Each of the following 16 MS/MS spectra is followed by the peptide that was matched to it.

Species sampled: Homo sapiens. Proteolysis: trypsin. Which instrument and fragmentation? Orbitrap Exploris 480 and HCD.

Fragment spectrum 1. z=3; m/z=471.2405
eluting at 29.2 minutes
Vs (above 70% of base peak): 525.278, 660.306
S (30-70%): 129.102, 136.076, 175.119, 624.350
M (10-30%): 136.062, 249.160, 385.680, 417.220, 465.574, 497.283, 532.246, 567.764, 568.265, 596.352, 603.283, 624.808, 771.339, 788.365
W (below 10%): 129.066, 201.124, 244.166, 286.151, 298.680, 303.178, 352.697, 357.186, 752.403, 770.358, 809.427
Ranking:
#1 ERAPAVQGADNQR	0.99
Mods: none; Elemental formula: C56H94N22O21; Calculated mass: 1410.6964 Da; Organism: Homo sapiens; Measured neutral mass: 1410.700 Da; Stretches of unproven order: E1-R2, P4-A5
Annotated peaks: 175.119 [y1 +R], 303.178 [y2 +Q], 417.220 [y3 +N], 532.246 [y4 +D], 603.283 [y5 +A], 660.306 [y6 +G], 788.365 [y7 +Q], 286.151 [b2 +ER], 357.186 [b3 +A], 525.278 [b5 +PA], 624.350 [b6 +V], 752.403 [b7 +Q], 809.427 [b8 +G], 770.358 [y7-H2O], 771.339 [y7-NH3], 385.680 [y7-H2O^2], 497.283 [a5], 596.352 [a6], 129.066 [internal GA]

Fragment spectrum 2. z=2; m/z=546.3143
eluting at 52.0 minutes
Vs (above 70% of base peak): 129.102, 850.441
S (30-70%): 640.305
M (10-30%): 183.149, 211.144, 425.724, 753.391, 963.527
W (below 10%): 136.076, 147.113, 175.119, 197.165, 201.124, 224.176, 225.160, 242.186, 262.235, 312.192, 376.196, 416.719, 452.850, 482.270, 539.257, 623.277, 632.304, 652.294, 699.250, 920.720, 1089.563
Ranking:
#1 KLPITYSNR	0.99
Mods: none; Elemental formula: C49H82N14O14; Calculated mass: 1090.6135 Da; Organism: Homo sapiens; Measured neutral mass: 1090.614 Da; Stretches of unproven order: S7-N8
Annotated peaks: 175.119 [y1 +R], 376.196 [y3 +SN], 539.257 [y4 +Y], 640.305 [y5 +T], 753.391 [y6 +I], 850.441 [y7 +P], 425.724 [y7^2], 963.527 [y8 +L], 482.270 [y8^2], 242.186 [b2 +KL], 623.277 [y5-NH3], 416.719 [y7-H2O^2], 224.176 [b2-H2O], 225.160 [b2-NH3], 183.149 [internal LP-CO], 211.144 [internal LP], 312.192 [internal PIT], 136.076 [imm. Y]

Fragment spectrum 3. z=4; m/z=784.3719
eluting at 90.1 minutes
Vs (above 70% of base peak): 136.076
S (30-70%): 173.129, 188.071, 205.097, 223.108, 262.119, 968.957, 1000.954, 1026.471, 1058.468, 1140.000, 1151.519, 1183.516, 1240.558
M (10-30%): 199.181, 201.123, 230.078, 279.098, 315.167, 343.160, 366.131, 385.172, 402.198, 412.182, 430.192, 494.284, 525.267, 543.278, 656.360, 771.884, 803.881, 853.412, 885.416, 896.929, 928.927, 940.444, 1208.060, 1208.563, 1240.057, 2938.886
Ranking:
#1 LSDGGLLLSYDGSSYTTYM[Oxidation]KEEVDRYR	0.99
Mods: oxidation on M19; Elemental formula: C136H208N34O49S; Calculated mass: 3133.4550 Da; Organism: Homo sapiens; Measured neutral mass: 3133.458 Da; Stretches of unproven order: L1-S2, G12-S13, T16-D24, R25-R27
Annotated peaks: 494.284 [y3 +RYR], 803.881 [y12^2], 885.416 [y13^2 +Y], 928.927 [y14^2 +S], 1000.954 [y16^2 +GS], 1058.468 [y17^2 +D], 1140.000 [y18^2 +Y], 1183.516 [y19^2 +S], 1240.057 [y20^2 +L], 940.444 [y24^3], 201.123 [b2 +LS], 430.192 [b5 +DGG], 543.278 [b6 +L], 656.360 [b7 +L], 771.884 [y12-CH4SO^2], 853.412 [y13-CH4SO^2], 896.929 [y14-CH4SO^2], 968.957 [y16-CH4SO^2], 1026.471 [y17-CH4SO^2], 1151.519 [y19-CH4SO^2], 1208.060 [y20-CH4SO^2], 412.182 [b5-H2O], 525.267 [b6-H2O], 173.129 [a2], 402.198 [a5], 230.078 [internal DGG], 279.098 [internal YD], 343.160 [internal DGGL], 366.131 [internal SYD], 136.076 [imm. Y], 1208.563 [y20-CH4SO^2 iso1], 1240.558 [y20^2 iso1]

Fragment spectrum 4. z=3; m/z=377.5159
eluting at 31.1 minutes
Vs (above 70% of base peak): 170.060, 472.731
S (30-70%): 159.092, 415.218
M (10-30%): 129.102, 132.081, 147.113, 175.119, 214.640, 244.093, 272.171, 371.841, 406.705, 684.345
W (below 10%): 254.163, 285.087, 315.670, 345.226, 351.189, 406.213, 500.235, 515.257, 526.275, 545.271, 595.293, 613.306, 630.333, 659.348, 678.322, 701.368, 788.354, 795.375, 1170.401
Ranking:
#1 WDQASDRPR	0.99
Mods: none; Elemental formula: C47H71N17O16; Calculated mass: 1129.5265 Da; Organism: Homo sapiens; Measured neutral mass: 1129.526 Da; Stretches of unproven order: S5-D6
Annotated peaks: 175.119 [y1 +R], 272.171 [y2 +P], 214.640 [y3^2 +R], 630.333 [y5 +SD], 315.670 [y5^2], 701.368 [y6 +A], 351.189 [y6^2], 415.218 [y7^2 +Q], 472.731 [y8^2 +D], 254.163 [y2-H2O], 526.275 [y4-NH3], 613.306 [y5-NH3], 684.345 [y6-NH3], 406.213 [y7-H2O^2], 406.705 [y7-NH3^2], 371.841 [precursor-NH3^3], 244.093 [internal DQ], 159.092 [imm. W]

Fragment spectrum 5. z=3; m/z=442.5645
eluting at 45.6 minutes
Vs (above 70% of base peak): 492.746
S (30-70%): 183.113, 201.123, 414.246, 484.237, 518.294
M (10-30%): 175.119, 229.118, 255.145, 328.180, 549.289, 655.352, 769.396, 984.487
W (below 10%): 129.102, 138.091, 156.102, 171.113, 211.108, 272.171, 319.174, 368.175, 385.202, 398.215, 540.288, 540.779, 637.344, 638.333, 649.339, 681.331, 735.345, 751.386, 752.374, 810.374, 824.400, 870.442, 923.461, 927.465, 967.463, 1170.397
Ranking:
#1 EVIGGTNHTLER	0.99
Mods: none; Elemental formula: C55H92N18O20; Calculated mass: 1324.6735 Da; Organism: Homo sapiens; Measured neutral mass: 1324.672 Da; Stretches of unproven order: E1-V2, T9-E11
Annotated peaks: 175.119 [y1 +R], 518.294 [y4 +TLE], 655.352 [y5 +H], 328.180 [y5^2], 769.396 [y6 +N], 385.202 [y6^2], 870.442 [y7 +T], 927.465 [y8 +G], 984.487 [y9 +G], 492.746 [y9^2], 549.289 [y10^2 +I], 229.118 [b2 +EV], 637.344 [y5-H2O], 319.174 [y5-H2O^2], 751.386 [y6-H2O], 752.374 [y6-NH3], 967.463 [y9-NH3], 484.237 [y9-NH3^2], 540.288 [y10-H2O^2], 540.779 [y10-NH3^2], 211.108 [b2-H2O], 201.123 [a2], 171.113 [internal IG]

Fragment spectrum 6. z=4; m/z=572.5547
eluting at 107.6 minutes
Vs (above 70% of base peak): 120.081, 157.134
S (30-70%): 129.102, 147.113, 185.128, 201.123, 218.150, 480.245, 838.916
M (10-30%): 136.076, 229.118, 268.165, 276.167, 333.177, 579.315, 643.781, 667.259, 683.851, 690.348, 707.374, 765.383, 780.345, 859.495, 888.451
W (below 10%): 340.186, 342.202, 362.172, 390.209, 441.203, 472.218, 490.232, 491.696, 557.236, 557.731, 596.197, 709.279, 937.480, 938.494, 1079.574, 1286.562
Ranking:
#1 DLLAVVFYGTEKDKNSVNFK	0.90
Mods: none; Elemental formula: C105H163N25O32; Calculated mass: 2286.1896 Da; Organism: Homo sapiens; Measured neutral mass: 2286.190 Da; Stretches of unproven order: D1-L2, A4-V5, G9-T10, E11-F19
Annotated peaks: 147.113 [y1 +K], 683.851 [y12^2], 765.383 [y13^2 +Y], 838.916 [y14^2 +F], 888.451 [y15^2 +V], 229.118 [b2 +DL], 342.202 [b3 +L], 1079.574 [b10], 129.102 [y1-H2O], 201.123 [a2], 157.134 [internal LA-CO], 185.128 [internal LA], 120.081 [imm. F], 136.076 [imm. Y]

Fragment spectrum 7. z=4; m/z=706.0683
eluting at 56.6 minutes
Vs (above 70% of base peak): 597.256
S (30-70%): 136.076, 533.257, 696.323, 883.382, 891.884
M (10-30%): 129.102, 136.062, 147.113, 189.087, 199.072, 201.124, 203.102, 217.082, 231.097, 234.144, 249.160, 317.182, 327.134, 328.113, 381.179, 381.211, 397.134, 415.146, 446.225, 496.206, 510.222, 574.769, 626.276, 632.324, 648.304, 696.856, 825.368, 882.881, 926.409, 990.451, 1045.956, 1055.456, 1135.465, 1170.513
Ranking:
#1 ESESVSKEEKEQNYDLTEVSESM[Oxidation]K	0.90
Mods: oxidation on M23; Elemental formula: C115H185N29O51S; Calculated mass: 2820.2495 Da; Organism: Homo sapiens; Measured neutral mass: 2820.244 Da; Stretches of unproven order: E1-S2, E3-D15, S22-M23
Annotated peaks: 147.113 [y1 +K], 381.179 [y3 +SM[Oxidation]], 510.222 [y4 +E], 597.256 [y5 +S], 696.323 [y6 +V], 825.368 [y7 +E], 926.409 [y8 +T], 217.082 [b2 +ES], 891.884 [b15^2], 129.102 [y1-H2O], 317.182 [y3-CH4SO], 446.225 [y4-CH4SO], 533.257 [y5-CH4SO], 632.324 [y6-CH4SO], 199.072 [b2-H2O], 328.113 [b3-H2O], 415.146 [b4-H2O], 882.881 [b15-H2O^2], 883.382 [b15-NH3^2], 990.451 [b17-NH3^2], 189.087 [a2], 203.102 [internal TE-CO], 231.097 [internal TE], 136.076 [imm. Y]

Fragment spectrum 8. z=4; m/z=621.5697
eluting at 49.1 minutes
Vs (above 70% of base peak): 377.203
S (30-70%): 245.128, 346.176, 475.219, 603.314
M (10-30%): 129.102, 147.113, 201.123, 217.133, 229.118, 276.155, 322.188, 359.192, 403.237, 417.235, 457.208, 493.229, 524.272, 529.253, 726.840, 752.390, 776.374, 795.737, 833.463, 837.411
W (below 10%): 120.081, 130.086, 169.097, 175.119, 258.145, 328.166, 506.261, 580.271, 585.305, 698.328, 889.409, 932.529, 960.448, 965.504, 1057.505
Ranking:
#1 VETLRPHVVGSGGNDKEKEEFR	0.90
Mods: none; Elemental formula: C106H171N33O36; Calculated mass: 2482.2564 Da; Organism: Homo sapiens; Measured neutral mass: 2482.250 Da; Stretches of unproven order: V1-E2, T3-H7, S11-D15, E17-K18
Annotated peaks: 175.119 [y1 +R], 322.188 [y2 +F], 580.271 [y4 +EE], 837.411 [y6 +EK], 965.504 [y7 +K], 698.328 [y12^2], 726.840 [y13^2 +G], 776.374 [y14^2 +V], 752.390 [y20^3], 229.118 [b2 +VE], 833.463 [b7], 417.235 [b7^2], 932.529 [b8 +V], 346.176 [y5-NH3^2], 201.123 [a2], 120.081 [imm. F]

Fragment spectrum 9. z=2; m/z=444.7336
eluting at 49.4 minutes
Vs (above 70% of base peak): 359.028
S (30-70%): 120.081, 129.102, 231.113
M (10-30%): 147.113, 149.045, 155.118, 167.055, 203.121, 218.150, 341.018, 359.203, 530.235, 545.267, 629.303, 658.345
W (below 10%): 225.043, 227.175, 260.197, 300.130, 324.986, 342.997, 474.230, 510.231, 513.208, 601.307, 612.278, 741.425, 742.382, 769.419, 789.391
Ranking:
#1 VMLADSPR	0.99
Mods: none; Elemental formula: C37H65N11O12S; Calculated mass: 887.4535 Da; Organism: Homo sapiens; Measured neutral mass: 887.453 Da; Stretches of unproven order: S6-R8
Annotated peaks: 359.203 [y3 +SPR], 474.230 [y4 +D], 545.267 [y5 +A], 658.345 [y6 +L], 789.391 [y7 +M], 231.113 [b2 +VM], 203.121 [a2]

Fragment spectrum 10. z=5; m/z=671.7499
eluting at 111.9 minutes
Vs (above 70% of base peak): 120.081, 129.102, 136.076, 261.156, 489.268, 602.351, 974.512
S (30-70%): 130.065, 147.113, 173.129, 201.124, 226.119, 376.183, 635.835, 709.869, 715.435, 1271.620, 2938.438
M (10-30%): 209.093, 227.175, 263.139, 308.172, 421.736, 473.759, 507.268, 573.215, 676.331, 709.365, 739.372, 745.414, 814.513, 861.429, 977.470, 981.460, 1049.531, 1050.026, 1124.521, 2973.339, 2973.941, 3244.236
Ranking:
#1 VAHFKDYIPQAFPGGHSMILDSEVLLIDNK	0.90
Mods: none; Elemental formula: C154H236N38O44S; Calculated mass: 3353.7118 Da; Organism: Homo sapiens; Measured neutral mass: 3353.713 Da; Stretches of unproven order: V1-H3, F4-Y7, P9-A11, P13-E23
Annotated peaks: 147.113 [y1 +K], 261.156 [y2 +N], 376.183 [y3 +D], 489.268 [y4 +I], 602.351 [y5 +L], 715.435 [y6 +L], 814.513 [y7 +V], 308.172 [b3 +VAH], 861.429 [b7], 974.512 [b8 +I], 635.835 [b11^2 +PQA], 709.365 [b12^2 +F], 129.102 [y1-H2O], 226.119 [internal PQ], 227.175 [internal IL], 120.081 [imm. F], 136.076 [imm. Y], 709.869 [b12^2 iso1]

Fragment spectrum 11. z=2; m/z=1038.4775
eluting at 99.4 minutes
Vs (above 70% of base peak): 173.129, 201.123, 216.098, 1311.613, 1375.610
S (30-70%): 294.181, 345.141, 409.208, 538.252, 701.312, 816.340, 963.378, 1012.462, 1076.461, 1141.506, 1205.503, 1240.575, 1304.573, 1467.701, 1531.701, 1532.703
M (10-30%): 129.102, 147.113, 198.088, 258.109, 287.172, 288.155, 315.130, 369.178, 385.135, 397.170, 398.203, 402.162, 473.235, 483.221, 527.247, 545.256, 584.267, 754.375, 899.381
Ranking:
#1 SLSQEGVAVEIM[Oxidation]DYEDFK	0.99
Mods: oxidation on M12; Elemental formula: C90H138N20O34S; Calculated mass: 2074.9405 Da; Organism: Homo sapiens; Measured neutral mass: 2074.940 Da; Stretches of unproven order: S1-L2, Q4-E5, G6-V7
Annotated peaks: 147.113 [y1 +K], 294.181 [y2 +F], 409.208 [y3 +D], 538.252 [y4 +E], 701.312 [y5 +Y], 816.340 [y6 +D], 963.378 [y7 +M[Oxidation]], 1076.461 [y8 +I], 1205.503 [y9 +E], 1304.573 [y10 +V], 1375.610 [y11 +A], 1531.701 [y13 +GV], 201.123 [b2 +SL], 288.155 [b3 +S], 545.256 [b5 +QE], 129.102 [y1-H2O], 899.381 [y7-CH4SO], 1012.462 [y8-CH4SO], 1141.506 [y9-CH4SO], 1240.575 [y10-CH4SO], 1311.613 [y11-CH4SO], 1467.701 [y13-CH4SO], 398.203 [b4-H2O], 527.247 [b5-H2O], 584.267 [b6-H2O], 754.375 [b8-H2O], 173.129 [a2], 198.088 [internal SQ-H2O], 216.098 [internal SQ], 258.109 [internal QE], 315.130 [internal QEG], 345.141 [internal SQE], 402.162 [internal SQEG], 1532.703 [y13 iso1]

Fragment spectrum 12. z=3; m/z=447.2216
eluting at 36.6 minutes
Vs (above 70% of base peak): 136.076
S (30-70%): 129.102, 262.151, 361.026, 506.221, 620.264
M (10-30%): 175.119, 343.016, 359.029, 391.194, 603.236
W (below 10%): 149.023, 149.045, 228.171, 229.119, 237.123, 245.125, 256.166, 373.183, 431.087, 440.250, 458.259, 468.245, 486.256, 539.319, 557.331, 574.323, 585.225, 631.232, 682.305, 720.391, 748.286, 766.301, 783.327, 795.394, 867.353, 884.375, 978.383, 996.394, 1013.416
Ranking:
#1 VKVETYNDESR	0.98
Mods: none; Elemental formula: C56H90N16O22; Calculated mass: 1338.6416 Da; Organism: Homo sapiens; Measured neutral mass: 1338.643 Da; Stretches of unproven order: V1-K2
Annotated peaks: 175.119 [y1 +R], 262.151 [y2 +S], 391.194 [y3 +E], 506.221 [y4 +D], 620.264 [y5 +N], 783.327 [y6 +Y], 884.375 [y7 +T], 1013.416 [y8 +E], 228.171 [b2 +VK], 557.331 [b5 +VET], 720.391 [b6 +Y], 245.125 [y2-NH3], 373.183 [y3-H2O], 603.236 [y5-NH3], 766.301 [y6-NH3], 867.353 [y7-NH3], 996.394 [y8-NH3], 539.319 [b5-H2O], 229.119 [internal VE], 458.259 [internal KVET], 136.076 [imm. Y]

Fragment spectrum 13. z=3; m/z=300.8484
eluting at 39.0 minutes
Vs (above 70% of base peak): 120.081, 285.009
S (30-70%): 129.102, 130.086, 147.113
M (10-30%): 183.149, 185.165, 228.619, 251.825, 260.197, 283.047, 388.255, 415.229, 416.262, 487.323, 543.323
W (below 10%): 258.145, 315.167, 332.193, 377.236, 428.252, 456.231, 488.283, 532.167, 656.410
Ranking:
#1 FPIKGNPK	0.95
Mods: none; Elemental formula: C43H69N11O10; Calculated mass: 899.5229 Da; Organism: Homo sapiens; Measured neutral mass: 899.523 Da; Stretches of unproven order: I3-K4, N6-P7
Annotated peaks: 147.113 [y1 +K], 415.229 [y4 +GNP], 656.410 [y6 +IK], 377.236 [y7^2 +P], 251.825 [y7^3], 543.323 [b5], 129.102 [y1-H2O], 130.086 [y1-NH3], 120.081 [imm. F]

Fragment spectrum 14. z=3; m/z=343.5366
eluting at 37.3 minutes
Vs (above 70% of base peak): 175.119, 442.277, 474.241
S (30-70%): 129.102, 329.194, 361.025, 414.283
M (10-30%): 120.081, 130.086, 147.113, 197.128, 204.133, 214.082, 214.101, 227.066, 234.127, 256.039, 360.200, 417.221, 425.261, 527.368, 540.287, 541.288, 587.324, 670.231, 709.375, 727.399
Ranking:
#1 RTALLGGGQR	0.99
Mods: none; Elemental formula: C42H77N17O13; Calculated mass: 1027.5887 Da; Organism: Homo sapiens; Measured neutral mass: 1027.588 Da; Stretches of unproven order: R1-A3, G8-Q9
Annotated peaks: 175.119 [y1 +R], 360.200 [y3 +GQ], 417.221 [y4 +G], 474.241 [y5 +G], 587.324 [y6 +L], 329.194 [b3 +RTA], 442.277 [b4 +L], 414.283 [a4]

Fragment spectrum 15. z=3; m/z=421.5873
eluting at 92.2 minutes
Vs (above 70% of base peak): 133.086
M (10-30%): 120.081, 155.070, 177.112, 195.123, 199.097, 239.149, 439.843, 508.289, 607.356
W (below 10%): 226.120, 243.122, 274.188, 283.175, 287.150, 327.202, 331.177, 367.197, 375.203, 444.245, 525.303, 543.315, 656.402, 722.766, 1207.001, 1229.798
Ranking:
#1 DKSIVLVSFVR	0.99
Mods: none; Elemental formula: C58H99N15O16; Calculated mass: 1261.7394 Da; Organism: Homo sapiens; Measured neutral mass: 1261.740 Da; Stretches of unproven order: D1-I4, S8-F9, V10-R11
Annotated peaks: 274.188 [y2 +VR], 508.289 [y4 +SF], 607.356 [y5 +V], 444.245 [b4], 543.315 [b5 +V], 656.402 [b6 +L], 226.120 [b2-H2O], 525.303 [b5-H2O], 120.081 [imm. F]

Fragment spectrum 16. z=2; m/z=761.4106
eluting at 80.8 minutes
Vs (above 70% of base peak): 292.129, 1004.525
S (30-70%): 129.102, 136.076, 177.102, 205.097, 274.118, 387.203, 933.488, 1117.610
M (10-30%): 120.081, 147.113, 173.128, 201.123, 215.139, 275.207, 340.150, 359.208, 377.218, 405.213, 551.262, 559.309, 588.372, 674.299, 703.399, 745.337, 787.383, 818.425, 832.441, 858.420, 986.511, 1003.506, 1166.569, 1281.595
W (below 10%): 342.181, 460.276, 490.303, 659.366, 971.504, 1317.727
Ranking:
#1 GFSLLATEDKEALK	0.99
Mods: none; Elemental formula: C68H112N16O23; Calculated mass: 1520.8086 Da; Organism: Homo sapiens; Measured neutral mass: 1520.807 Da; Stretches of unproven order: G1-F2, E11-L13
Annotated peaks: 147.113 [y1 +K], 460.276 [y4 +EAL], 588.372 [y5 +K], 703.399 [y6 +D], 832.441 [y7 +E], 933.488 [y8 +T], 1004.525 [y9 +A], 1117.610 [y10 +L], 559.309 [y10^2], 1317.727 [y12 +SL], 659.366 [y12^2], 205.097 [b2 +GF], 292.129 [b3 +S], 405.213 [b4 +L], 129.102 [y1-H2O], 986.511 [y9-H2O], 274.118 [b3-H2O], 387.203 [b4-H2O], 177.102 [a2], 377.218 [a4], 173.128 [internal SL-CO], 201.123 [internal SL], 120.081 [imm. F]